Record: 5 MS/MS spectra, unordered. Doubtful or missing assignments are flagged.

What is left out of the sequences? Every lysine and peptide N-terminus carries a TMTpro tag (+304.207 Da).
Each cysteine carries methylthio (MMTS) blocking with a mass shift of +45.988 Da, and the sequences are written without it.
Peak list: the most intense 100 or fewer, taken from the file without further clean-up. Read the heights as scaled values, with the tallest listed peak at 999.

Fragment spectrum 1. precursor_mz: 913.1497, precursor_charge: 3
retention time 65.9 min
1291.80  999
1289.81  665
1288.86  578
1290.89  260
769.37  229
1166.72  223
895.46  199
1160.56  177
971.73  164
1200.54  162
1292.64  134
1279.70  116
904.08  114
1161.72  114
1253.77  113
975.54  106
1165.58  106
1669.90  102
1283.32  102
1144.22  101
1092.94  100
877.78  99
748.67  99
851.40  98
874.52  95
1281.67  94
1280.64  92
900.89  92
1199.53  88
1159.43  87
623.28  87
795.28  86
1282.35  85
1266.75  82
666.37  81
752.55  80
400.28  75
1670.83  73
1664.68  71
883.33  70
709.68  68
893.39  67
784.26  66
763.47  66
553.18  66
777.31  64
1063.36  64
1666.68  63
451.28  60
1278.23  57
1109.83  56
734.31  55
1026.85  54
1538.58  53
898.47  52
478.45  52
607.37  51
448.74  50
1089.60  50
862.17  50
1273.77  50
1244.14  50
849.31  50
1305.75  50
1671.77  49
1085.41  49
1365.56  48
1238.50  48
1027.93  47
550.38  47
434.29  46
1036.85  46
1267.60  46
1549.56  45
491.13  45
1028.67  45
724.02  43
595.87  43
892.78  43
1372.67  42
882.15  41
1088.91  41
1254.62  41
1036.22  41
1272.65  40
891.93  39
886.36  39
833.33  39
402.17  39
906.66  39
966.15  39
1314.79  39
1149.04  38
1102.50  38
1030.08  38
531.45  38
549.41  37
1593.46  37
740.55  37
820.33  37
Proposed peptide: TFLETSTDTAVTNEWEKR with an M+1 precursor
Estimated confidence: very strong
Explained intensity: 14%
Protein's organism: Homo sapiens
Stretches of unproven order: T1-F2, T5-S6, T7-D8, T9-V11, N13-E16
Assignments: 769.37 [y10++], 971.73 [y14++], 1165.58 [y6+], 1092.94 [y16++], 877.78 [y12++], 1281.67 [b17++], 1199.53 [b8+], 795.28 [b4+], 1266.75 [y7+], 666.37 [b3+], 607.37 [y2+], 1267.60 [y7+ 13C], 1036.22 [y15++]

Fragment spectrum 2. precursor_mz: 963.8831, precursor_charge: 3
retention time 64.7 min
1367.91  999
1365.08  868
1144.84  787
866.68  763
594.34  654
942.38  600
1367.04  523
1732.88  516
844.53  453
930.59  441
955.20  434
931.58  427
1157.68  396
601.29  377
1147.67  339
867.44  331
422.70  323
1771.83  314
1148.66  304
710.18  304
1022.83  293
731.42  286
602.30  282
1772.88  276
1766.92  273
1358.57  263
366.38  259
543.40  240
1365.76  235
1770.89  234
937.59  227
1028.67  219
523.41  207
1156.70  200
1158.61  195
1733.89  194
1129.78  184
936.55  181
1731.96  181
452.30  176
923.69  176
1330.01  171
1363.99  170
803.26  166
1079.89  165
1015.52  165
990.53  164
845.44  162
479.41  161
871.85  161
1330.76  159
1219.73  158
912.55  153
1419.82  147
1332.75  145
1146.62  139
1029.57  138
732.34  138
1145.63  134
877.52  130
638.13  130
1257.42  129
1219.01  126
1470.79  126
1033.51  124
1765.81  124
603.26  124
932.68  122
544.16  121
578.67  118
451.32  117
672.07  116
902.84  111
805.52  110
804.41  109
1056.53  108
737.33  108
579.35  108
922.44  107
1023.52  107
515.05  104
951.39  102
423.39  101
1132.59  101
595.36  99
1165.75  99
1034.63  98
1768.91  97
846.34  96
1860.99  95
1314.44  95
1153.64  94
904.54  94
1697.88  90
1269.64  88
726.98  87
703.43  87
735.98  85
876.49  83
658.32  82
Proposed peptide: FAAHLIAGAPSEGSGALKPELSR with an M+2 precursor
Estimated confidence: very strong
Explained intensity: 36%
Protein's organism: Homo sapiens
Stretches of unproven order: P10-E12, G13-S14, G15-A16, P19-E20, L21-R23
Assignments: 866.68 [y14++], 594.34 [b3+], 844.53 [b5+], 930.59 [y16++], 601.29 [y5+], 1147.67 [y20++], 422.70 [b5++], 710.18 [y11++], 1022.83 [y18++], 731.42 [b4+], 366.38 [b4++], 543.40 [b8++], 1028.67 [b7+], 523.41 [b2+], 1156.70 [b9+], 1129.78 [y7-NH3+], 1731.96 [y14+], 452.30 [b1+], 1015.52 [y6-H2O+], 845.44 [b5+ 13C], 479.41 [b6++], 871.85 [b16++], 1146.62 [y7+], 1029.57 [b7+ 13C], 732.34 [b4+ 13C], 638.13 [y9++], 1257.42 [b20++], 1219.01 [y22++], 1033.51 [y6+], 515.05 [b7++], 595.36 [b3+ 13C], 1034.63 [y6+ 13C], 703.43 [a4+]

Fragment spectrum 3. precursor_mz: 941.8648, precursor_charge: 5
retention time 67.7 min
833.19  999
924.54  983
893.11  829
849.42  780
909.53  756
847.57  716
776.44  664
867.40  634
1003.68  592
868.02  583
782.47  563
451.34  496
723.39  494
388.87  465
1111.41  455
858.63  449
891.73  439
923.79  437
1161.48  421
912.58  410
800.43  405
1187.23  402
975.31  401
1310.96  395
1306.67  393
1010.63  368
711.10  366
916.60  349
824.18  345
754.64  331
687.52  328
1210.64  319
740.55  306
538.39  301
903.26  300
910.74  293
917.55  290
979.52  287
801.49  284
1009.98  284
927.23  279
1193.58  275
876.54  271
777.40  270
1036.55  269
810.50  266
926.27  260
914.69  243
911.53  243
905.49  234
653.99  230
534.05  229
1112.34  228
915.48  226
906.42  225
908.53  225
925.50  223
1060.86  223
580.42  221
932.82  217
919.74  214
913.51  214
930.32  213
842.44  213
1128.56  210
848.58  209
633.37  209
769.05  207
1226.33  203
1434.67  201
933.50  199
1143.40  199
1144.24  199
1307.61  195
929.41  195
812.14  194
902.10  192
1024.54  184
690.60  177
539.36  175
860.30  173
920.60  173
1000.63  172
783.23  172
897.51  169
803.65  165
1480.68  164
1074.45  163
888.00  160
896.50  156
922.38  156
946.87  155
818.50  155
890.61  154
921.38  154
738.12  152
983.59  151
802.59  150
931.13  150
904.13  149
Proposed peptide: EVTKGPAESPDEGITTTEGEGECEQTPEELEPVEK with an M+2 precursor
Estimated confidence: very strong
Explained intensity: 17%
Protein's organism: Homo sapiens
Stretches of unproven order: E1-K4, G5-E8, P10-T15, G19-Q25, P27-L30, P32-V33
Assignments: 776.44 [y4+], 451.34 [y1+], 388.87 [y4++], 1111.41 [b16++], 1161.48 [b17++], 711.10 [b8++], 754.64 [b9++], 687.52 [y9++], 777.40 [y4+ 13C], 905.49 [y5+], 534.05 [b4++], 1060.86 [b15++], 580.42 [y2+], 1226.33 [b18++], 1000.63 [y6-H2O+], 738.12 [y10++]

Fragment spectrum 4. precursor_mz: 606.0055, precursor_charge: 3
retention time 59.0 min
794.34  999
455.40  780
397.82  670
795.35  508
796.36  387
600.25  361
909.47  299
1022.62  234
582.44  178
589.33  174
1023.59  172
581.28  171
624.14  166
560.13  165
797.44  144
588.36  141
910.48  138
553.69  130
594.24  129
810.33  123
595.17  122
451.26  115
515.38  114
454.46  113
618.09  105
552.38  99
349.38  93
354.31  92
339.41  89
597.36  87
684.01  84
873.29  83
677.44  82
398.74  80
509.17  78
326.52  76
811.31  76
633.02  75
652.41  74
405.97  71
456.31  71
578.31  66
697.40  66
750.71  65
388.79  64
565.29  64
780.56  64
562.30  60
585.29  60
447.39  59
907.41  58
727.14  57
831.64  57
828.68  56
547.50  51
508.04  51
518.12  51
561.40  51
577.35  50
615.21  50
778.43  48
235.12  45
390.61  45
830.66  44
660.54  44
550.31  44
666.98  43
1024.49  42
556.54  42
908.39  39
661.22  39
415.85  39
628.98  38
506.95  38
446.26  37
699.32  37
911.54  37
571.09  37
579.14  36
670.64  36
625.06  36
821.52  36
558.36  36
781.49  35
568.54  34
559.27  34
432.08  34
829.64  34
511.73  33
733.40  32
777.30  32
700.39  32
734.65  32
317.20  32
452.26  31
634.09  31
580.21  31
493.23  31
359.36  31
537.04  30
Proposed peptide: unknown

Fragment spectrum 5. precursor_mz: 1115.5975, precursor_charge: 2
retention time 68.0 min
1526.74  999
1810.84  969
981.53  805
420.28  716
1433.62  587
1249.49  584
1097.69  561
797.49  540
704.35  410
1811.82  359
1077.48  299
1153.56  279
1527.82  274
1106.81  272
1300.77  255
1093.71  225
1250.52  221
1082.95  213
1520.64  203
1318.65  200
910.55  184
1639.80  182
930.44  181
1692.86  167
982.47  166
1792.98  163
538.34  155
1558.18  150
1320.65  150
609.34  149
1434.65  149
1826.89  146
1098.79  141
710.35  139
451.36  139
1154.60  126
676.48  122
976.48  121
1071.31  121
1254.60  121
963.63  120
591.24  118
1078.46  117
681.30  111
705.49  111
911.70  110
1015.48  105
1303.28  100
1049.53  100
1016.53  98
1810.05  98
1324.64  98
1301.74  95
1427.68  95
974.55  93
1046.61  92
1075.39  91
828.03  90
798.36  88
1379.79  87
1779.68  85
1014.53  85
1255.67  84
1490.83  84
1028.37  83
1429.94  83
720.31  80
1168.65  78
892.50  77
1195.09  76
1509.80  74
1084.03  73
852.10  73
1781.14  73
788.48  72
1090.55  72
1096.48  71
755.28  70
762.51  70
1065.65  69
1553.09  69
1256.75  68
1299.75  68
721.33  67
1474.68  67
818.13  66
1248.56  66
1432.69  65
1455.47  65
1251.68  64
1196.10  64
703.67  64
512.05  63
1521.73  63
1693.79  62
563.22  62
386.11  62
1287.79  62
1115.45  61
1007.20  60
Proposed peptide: N[Deamidated]GNLPEFGDAISTASK
Estimated confidence: strong
Explained intensity: 65%
Protein's organism: Homo sapiens
Stretches of unproven order: G2-N3, P5-E6
Assignments: 1526.74 [y12+], 1810.84 [y15+], 981.53 [y7+], 420.28 [b1+], 1433.62 [b11+], 1249.49 [b9+], 797.49 [y5+], 704.35 [b4+], 1811.82 [y15+ 13C], 1077.48 [b7+], 1153.56 [y9+], 1527.82 [y12+ 13C], 1106.81 [prec-H2O++], 1300.77 [y10+], 1250.52 [b9+ 13C], 1520.64 [b12+], 910.55 [y6+], 1639.80 [y13+], 930.44 [b6+], 1692.86 [b14+], 982.47 [y7+ 13C], 538.34 [y2+], 1320.65 [b10+], 609.34 [y3+], 1434.65 [b11+ 13C], 710.35 [y4+], 451.36 [y1+], 1154.60 [y9+ 13C], 591.24 [b3+], 1078.46 [b7+ 13C], 705.49 [b4+ 13C], 911.70 [y6+ 13C], 1049.53 [a7+], 1301.74 [y10+ 13C], 798.36 [y5+ 13C], 1779.68 [b15+], 892.50 [y6-H2O+], 1509.80 [y12-NH3+], 1096.48 [y8+], 1521.73 [b12+ 13C], 1693.79 [b14+ 13C], 563.22 [a3+]

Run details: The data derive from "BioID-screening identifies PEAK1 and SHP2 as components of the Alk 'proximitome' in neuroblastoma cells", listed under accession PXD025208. Sample source (organism): Homo sapiens. Digestion enzyme: trypsin. Peptides were fragmented with CID and the spectra were recorded on Orbitrap Fusion Lumos. Low-resolution MS/MS; allow 0.5 m/z on fragment masses.